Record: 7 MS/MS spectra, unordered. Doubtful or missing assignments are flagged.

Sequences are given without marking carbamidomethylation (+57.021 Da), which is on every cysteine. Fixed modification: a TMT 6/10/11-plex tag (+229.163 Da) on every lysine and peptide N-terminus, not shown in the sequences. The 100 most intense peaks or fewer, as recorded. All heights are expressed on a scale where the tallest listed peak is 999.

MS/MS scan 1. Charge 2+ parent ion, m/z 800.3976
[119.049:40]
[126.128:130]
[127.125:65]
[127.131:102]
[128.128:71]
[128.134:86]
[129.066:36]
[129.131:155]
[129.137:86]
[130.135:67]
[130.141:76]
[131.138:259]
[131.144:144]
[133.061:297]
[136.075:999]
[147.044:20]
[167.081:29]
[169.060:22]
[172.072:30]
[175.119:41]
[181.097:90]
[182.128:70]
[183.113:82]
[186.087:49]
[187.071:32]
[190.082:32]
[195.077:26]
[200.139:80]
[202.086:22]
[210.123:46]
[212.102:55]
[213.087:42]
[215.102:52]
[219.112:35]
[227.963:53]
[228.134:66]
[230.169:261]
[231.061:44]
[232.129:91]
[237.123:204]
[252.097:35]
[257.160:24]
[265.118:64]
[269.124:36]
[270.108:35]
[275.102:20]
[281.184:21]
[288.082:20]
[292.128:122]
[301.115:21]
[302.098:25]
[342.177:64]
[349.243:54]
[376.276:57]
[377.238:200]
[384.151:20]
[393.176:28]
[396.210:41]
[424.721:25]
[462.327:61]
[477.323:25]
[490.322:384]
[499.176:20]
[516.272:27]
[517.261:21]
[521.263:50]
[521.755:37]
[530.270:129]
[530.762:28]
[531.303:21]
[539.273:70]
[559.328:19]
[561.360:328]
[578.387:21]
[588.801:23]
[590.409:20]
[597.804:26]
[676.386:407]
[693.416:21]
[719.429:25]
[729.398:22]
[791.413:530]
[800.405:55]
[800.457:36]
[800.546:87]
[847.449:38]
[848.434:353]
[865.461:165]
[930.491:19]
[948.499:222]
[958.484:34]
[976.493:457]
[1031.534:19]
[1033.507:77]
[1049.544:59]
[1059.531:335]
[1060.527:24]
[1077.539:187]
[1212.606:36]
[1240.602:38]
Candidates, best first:
1. FIADDGQTYQVN	very high
Modified residues: only the fixed ones
Mass error: +1.7 ppm
Peptide ends: one end was not made by the enzyme
Order not shown by the fragments: none
Interpreted peaks: 126.128 reporter ion, 127.125 reporter ion, 127.131 reporter ion, 128.128 reporter ion, 128.134 reporter ion, 129.131 reporter ion, 129.137 reporter ion, 130.135 reporter ion, 130.141 reporter ion, 131.138 reporter ion, 131.144 reporter ion, 133.061 y1, 136.075 Imm-Y, 186.087 int GQ, 187.071 int AD, 200.139 int QV-CO, 215.102 y2-NH3, 228.134 int QV, 230.169 whole tag, 231.061 int DD, 232.129 y2, 237.123 int TY-CO, 265.118 int TY, 288.082 int DDG, 292.128 int YQ, 301.115 int DGQ, 302.098 int ADD, 342.177 y3-H2O, 349.243 a1, 377.238 b1, 393.176 int QTY, 462.327 a2, 490.322 b2, 561.360 b3, 676.386 b4, 791.413 b5, 848.434 b6, 948.499 a7, 958.484 b7-H2O, 976.493 b7, 1049.544 a8, 1059.531 b8-H2O, 1060.527 b8-H2O isotope, 1077.539 b8, 1212.606 a9, 1240.602 b9

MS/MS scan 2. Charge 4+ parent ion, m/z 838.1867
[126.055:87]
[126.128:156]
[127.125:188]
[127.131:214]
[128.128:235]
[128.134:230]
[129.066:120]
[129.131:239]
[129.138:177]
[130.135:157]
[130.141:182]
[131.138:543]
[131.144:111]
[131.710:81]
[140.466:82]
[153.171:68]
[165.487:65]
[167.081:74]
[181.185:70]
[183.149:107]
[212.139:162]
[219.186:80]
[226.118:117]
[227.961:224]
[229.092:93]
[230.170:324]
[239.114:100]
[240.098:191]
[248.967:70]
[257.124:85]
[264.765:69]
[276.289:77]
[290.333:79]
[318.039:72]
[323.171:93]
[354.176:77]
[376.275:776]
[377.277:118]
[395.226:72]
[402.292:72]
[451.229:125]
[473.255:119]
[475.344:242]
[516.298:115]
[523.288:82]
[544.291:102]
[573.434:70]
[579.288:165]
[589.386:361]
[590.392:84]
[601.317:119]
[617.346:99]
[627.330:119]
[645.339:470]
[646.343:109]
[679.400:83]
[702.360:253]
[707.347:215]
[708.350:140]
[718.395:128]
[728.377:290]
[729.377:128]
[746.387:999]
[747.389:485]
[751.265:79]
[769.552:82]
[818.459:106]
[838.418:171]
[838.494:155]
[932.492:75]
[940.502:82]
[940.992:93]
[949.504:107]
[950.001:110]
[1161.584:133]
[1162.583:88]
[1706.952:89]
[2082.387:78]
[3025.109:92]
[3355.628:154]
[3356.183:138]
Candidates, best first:
1. ENATTPPQQQQPPLSQTLNNNNDNVK via the M+1 peak	moderate
2. ENATTPPQQQQPPLSQTLN(deam)NNNDNVK	very low
3. ENATTPPQQQQPPLSQTLNN(deam)NNDNVK	very low
Interpreted peaks (first sequence): 126.128 reporter ion, 127.125 reporter ion, 127.131 reporter ion, 128.128 reporter ion, 128.134 reporter ion, 129.131 reporter ion, 129.138 reporter ion, 130.135 reporter ion, 130.141 reporter ion, 131.138 reporter ion, 131.144 reporter ion, 226.118 int PQ, 229.092 int NN, 230.170 whole tag, 257.124 int QQ, 323.171 int PPQ, 354.176 int PQQ, 376.275 y1, 377.277 y1 isotope, 395.226 int PPLS, 451.229 int PPQQ, 473.255 b2, 475.344 y2, 516.298 a3, 523.288 int PPLSQ, 544.291 b3, 579.288 int PPQQQ, 589.386 y3, 590.392 y3 isotope, 617.346 a4, 627.330 b4-H2O, 645.339 b4, 646.343 b4 isotope, 707.347 int PPQQQQ, 708.350 int PPQQQQ isotope, 718.395 a5, 728.377 b5-H2O, 729.377 b5-H2O isotope, 746.387 b5, 747.389 b5 isotope, 818.459 y5, 932.492 y6

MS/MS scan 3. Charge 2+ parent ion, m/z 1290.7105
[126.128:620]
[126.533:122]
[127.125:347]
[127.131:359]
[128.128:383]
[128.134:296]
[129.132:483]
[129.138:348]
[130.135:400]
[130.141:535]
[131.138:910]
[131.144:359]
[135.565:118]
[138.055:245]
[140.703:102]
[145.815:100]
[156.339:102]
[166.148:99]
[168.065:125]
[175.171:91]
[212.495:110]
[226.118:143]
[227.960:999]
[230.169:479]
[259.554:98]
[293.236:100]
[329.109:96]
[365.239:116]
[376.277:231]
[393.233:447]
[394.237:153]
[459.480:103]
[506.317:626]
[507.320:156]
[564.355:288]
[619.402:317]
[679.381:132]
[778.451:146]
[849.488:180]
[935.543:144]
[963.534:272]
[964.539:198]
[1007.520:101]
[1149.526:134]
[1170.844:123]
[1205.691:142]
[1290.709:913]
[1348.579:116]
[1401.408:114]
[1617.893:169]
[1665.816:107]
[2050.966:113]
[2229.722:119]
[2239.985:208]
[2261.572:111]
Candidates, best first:
1. YLITENPQWSIQVVDSTK via the M+1 peak	very high
Modified residues: only the fixed ones
Source protein: Inner nuclear membrane protein Man1 (MAN1, Q7JRE4)
Position in protein: 353-370
Order not shown by the fragments: T4-E5, P7-W9, S10-V13, S16-T17
Interpreted peaks: 126.128 reporter ion, 127.125 reporter ion, 127.131 reporter ion, 128.128 reporter ion, 128.134 reporter ion, 129.132 reporter ion, 129.138 reporter ion, 130.135 reporter ion, 130.141 reporter ion, 131.138 reporter ion, 131.144 reporter ion, 230.169 whole tag, 365.239 a1, 376.277 y1, 393.233 b1, 394.237 b1 isotope, 506.317 b2, 507.320 b2 isotope, 564.355 y3, 619.402 b3, 679.381 y4, 778.451 y5, 849.488 b5, 935.543 a6, 963.534 b6, 964.539 b6 isotope, 1205.691 y9

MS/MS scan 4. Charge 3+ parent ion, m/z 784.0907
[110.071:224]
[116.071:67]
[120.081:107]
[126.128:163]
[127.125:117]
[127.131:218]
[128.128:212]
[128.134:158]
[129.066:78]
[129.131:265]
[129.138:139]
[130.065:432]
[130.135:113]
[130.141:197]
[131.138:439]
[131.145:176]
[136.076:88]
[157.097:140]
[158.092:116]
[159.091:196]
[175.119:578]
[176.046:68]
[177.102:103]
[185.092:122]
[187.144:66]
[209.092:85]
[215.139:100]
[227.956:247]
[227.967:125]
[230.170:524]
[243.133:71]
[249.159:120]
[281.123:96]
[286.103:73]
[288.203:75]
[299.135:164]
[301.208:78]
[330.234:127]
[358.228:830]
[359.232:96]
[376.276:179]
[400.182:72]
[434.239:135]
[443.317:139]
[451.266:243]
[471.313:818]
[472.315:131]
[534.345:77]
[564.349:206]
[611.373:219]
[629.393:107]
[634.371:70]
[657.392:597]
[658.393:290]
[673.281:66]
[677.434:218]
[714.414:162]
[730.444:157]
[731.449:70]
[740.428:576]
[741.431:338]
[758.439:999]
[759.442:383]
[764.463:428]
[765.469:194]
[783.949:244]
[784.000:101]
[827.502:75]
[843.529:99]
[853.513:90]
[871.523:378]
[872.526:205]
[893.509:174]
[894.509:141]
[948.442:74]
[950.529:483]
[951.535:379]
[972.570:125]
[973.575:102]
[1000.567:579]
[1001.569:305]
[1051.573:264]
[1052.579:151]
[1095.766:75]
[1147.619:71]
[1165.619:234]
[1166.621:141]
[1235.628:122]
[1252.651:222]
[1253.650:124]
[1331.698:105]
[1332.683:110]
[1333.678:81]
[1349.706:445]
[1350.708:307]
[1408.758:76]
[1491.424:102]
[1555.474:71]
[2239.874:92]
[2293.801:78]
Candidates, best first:
1. QLWTLEPSNTGESIIYLR via the M+1 peak	very high
Modified residues: only the fixed ones
Source protein: Protein singed (sn, Q24524)
Position in protein: 57-74
Order not shown by the fragments: none
Interpreted peaks: 126.128 reporter ion, 127.125 reporter ion, 127.131 reporter ion, 128.128 reporter ion, 128.134 reporter ion, 129.131 reporter ion, 129.138 reporter ion, 130.135 reporter ion, 130.141 reporter ion, 131.138 reporter ion, 131.145 reporter ion, 136.076 Imm-Y, 157.097 int PS-CO, 158.092 y1-NH3, 159.091 Imm-W, 175.119 y1, 185.092 int PS, 187.144 int TL-CO, 215.139 int TL, 230.170 whole tag, 243.133 int LE, 281.123 int PSN-H2O, 288.203 y2, 299.135 int PSN, 330.234 a1, 358.228 b1, 359.232 b1 isotope, 400.182 int PSNT, 434.239 y3-NH3, 443.317 a2, 451.266 y3, 471.313 b2, 472.315 b2 isotope, 564.349 y4, 629.393 a3, 657.392 b3, 658.393 b3 isotope, 677.434 y5, 730.444 a4, 731.449 a4 isotope, 740.428 b4-H2O, 741.431 b4-H2O isotope, 758.439 b4, 759.442 b4 isotope, 764.463 y6, 765.469 y6 isotope, 843.529 a5, 853.513 b5-H2O, 871.523 b5, 872.526 b5 isotope, 893.509 y7, 894.509 y7 isotope, 950.529 y8, 951.535 y8 isotope, 972.570 a6, 973.575 a6 isotope, 1000.567 b6, 1001.569 b6 isotope, 1051.573 y9, 1052.579 y9 isotope, 1147.619 y10-H2O, 1165.619 y10, 1166.621 y10 isotope, 1235.628 y11-NH3, 1252.651 y11, 1253.650 y11 isotope, 1331.698 y12-H2O, 1332.683 y12-NH3, 1333.678 y12-NH3 isotope, 1349.706 y12, 1350.708 y12 isotope

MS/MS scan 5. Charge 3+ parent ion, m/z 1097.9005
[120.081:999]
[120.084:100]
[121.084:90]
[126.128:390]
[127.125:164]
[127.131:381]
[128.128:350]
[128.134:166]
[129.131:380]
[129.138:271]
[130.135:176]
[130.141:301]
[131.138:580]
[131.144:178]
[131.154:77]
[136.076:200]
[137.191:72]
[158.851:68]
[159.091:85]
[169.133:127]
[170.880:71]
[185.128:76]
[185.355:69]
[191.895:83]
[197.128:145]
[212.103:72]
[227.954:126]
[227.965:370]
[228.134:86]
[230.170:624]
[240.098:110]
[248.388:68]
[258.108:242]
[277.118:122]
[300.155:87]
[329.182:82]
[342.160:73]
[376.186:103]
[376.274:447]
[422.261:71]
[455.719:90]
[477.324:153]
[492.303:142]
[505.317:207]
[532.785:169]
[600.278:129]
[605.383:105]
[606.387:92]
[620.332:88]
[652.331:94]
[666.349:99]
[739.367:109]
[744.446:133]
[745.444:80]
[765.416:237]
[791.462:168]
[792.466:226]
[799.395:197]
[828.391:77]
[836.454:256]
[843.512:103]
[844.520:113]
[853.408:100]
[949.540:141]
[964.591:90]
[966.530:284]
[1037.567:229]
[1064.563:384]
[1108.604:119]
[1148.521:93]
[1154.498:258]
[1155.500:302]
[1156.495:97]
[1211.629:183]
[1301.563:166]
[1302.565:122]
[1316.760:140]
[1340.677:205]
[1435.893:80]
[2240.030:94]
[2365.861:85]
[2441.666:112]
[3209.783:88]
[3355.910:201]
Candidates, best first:
1. VYCSNGEDFLANLDFPVSQLWQTK via the M+2 peak	moderate
2. VYCSNGEDFLANLDFPVSQ(deam)LWQTK via the M+1 peak	very low
Source protein: Shattered (shtd, Q9VXV3)
Position in protein: 206-229
Interpreted peaks (first sequence): 120.081 Imm-F, 121.084 Imm-F isotope, 126.128 reporter ion, 127.125 reporter ion, 127.131 reporter ion, 128.128 reporter ion, 128.134 reporter ion, 129.131 reporter ion, 129.138 reporter ion, 130.135 reporter ion, 130.141 reporter ion, 131.138 reporter ion, 131.144 reporter ion, 136.076 Imm-Y, 159.091 Imm-W, 230.170 whole tag, 329.182 int SQL, 376.186 int DFL, 376.274 y1, 477.324 y2, 492.303 b2, 605.383 y3, 606.387 y3 isotope, 652.331 b3, 739.367 b4, 791.462 y4, 792.466 y4 isotope, 853.408 b5, 1154.498 b8, 1155.500 b8 isotope, 1156.495 b8 2nd isotope, 1301.563 b9, 1302.565 b9 isotope

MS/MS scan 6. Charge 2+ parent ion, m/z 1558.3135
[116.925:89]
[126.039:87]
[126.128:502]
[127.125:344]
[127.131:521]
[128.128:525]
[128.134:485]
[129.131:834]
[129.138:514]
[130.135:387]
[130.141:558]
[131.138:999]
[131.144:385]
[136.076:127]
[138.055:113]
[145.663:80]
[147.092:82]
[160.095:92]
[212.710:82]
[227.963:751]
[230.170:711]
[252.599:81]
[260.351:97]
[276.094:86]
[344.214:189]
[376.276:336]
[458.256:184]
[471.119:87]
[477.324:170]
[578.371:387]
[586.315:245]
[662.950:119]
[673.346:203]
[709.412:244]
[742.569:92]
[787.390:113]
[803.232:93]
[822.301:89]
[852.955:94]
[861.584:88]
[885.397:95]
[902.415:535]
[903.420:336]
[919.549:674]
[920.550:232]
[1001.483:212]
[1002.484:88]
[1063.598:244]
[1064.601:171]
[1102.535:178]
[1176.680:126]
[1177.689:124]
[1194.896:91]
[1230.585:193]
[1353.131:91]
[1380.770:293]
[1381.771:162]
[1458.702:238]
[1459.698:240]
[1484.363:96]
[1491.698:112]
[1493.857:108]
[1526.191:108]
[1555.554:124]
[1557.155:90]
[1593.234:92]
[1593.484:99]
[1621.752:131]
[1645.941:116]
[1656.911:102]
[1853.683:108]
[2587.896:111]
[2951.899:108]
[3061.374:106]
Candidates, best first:
1. NNQSGGDVTQIDYIGFIGSPIMTTK via the M+1 peak	very high
Modified residues: only the fixed ones
Source protein: Thioredoxin-like protein TXL (Txl, Q7KMR7)
Position in protein: 248-272
Order not shown by the fragments: I11-D12, G15-F16, G18-S19, P20-I21
Interpreted peaks: 126.128 reporter ion, 127.125 reporter ion, 127.131 reporter ion, 128.128 reporter ion, 128.134 reporter ion, 129.131 reporter ion, 129.138 reporter ion, 130.135 reporter ion, 130.141 reporter ion, 131.138 reporter ion, 131.144 reporter ion, 136.076 Imm-Y, 230.170 whole tag, 344.214 b1, 376.276 y1, 458.256 b2, 477.324 y2, 578.371 y3, 586.315 b3, 673.346 b4, 709.412 y4, 787.390 b6, 885.397 b7-NH3, 902.415 b7, 903.420 b7 isotope, 919.549 y6, 920.550 y6 isotope, 1001.483 b8, 1002.484 b8 isotope, 1063.598 y8, 1064.601 y8 isotope, 1102.535 b9, 1176.680 y9, 1177.689 y9 isotope, 1230.585 b10, 1380.770 y11, 1381.771 y11 isotope, 1458.702 b12, 1459.698 b12 isotope, 1493.857 y12, 1621.752 b13, 1656.911 y13

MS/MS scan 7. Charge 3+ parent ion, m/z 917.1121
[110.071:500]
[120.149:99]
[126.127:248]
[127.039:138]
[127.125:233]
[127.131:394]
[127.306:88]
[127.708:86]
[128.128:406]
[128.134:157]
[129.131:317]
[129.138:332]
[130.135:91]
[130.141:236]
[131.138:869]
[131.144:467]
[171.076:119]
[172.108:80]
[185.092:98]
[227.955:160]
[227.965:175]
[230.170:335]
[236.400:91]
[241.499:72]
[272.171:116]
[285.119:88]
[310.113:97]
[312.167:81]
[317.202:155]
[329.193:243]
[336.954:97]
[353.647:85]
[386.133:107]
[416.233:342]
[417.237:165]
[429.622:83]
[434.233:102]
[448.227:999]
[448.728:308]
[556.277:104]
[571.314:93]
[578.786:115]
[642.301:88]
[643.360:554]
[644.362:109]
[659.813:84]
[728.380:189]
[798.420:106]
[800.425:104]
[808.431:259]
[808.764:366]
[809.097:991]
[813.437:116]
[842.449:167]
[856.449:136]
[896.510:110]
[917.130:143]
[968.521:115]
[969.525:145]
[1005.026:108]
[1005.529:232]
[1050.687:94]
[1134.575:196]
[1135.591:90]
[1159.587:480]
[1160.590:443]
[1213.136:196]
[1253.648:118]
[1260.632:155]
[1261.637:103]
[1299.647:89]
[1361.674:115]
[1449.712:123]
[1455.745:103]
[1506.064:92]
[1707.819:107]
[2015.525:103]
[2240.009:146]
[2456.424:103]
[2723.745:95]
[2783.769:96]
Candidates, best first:
1. SPTAGHDFNGSSTTPGYANQGSLPR via the M+1 peak	high
Modified residues: only the fixed ones
Order not shown by the fragments: P2-G5, H6-D7, F8-N9, G10-S12, P15-Y17, A18-N19, Q20-L23, P24-R25
Interpreted peaks: 110.071 Imm-H, 126.127 reporter ion, 127.125 reporter ion, 127.131 reporter ion, 128.128 reporter ion, 128.134 reporter ion, 129.131 reporter ion, 129.138 reporter ion, 130.135 reporter ion, 130.141 reporter ion, 131.138 reporter ion, 131.144 reporter ion, 230.170 whole tag, 272.171 y2, 310.113 int GHD, 317.202 b1, 329.193 y6++, 448.227 b7++, 448.728 b7++ isotope, 578.786 b9++, 642.301 b11-NH3++, 643.360 b5, 644.362 b5 isotope, 842.449 y8, 1159.587 y11, 1160.590 y11 isotope, 1260.632 y12, 1261.637 y12 isotope, 1361.674 y13

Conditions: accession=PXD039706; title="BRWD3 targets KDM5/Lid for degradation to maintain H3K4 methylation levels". The sample originates from Drosophila melanogaster. The proteins underwent trypsin digestion. Mass spectrometer: Orbitrap Fusion. Fragmentation method: HCD.